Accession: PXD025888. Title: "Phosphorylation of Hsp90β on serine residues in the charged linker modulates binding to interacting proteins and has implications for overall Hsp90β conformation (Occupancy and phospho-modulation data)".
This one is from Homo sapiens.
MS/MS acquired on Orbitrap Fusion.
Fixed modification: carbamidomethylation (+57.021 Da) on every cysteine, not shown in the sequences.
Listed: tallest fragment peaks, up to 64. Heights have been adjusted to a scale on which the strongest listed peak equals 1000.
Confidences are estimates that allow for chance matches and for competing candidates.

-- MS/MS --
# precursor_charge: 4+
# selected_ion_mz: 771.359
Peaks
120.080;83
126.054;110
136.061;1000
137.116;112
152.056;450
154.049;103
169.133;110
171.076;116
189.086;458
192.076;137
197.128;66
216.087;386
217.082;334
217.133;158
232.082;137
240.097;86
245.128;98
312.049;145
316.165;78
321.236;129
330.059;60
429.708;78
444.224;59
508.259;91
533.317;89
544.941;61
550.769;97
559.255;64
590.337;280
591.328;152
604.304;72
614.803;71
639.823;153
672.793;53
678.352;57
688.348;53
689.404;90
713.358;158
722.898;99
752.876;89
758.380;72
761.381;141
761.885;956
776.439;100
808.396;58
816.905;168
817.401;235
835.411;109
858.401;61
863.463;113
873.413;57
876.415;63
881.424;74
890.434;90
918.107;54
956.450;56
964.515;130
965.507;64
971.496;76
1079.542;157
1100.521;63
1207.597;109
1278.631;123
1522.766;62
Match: SEPVK(+8)EES(ph)SELEQPFAQDTSSVGPDR(+10)K(+8)
Reliability: about even, 50%
Other possibilities: SEPVK(+8)EESS(ph)ELEQPFAQDTSSVGPDR(+10)K(+8) (about even, 50%)
Same sequence; the site is what is uncertain.
What each peak is (first sequence): y14++ 761.885; a2 189.086; b2 217.082; y5 590.337; y15-NH3++ 817.401; y15-H2O++ 816.905; y13++ 713.358; internal-PF-CO 217.133; y10 1079.542; y12++ 639.823; internal-PVK(+8)EE 591.328; y9 964.515; y2 321.236; y12 1278.631; y8 863.463; y1-H2O 137.116; internal-PV-CO 169.133; y11 1207.597; y7 776.439; internal-PF 245.128; y14+++ 508.259; y16++ 890.434; y6 689.404; y4 533.317; y14-H2O++ 752.876; immonium F 120.080; internal-PFA 316.165; y16-H2O++ 881.424; y11++ 604.304; internal-PV 197.128; internal-PFAQD 559.255; y9 isotope 965.507; b8-H3PO4 876.415; y14 1522.766; internal-QPFA 444.224; b6 678.352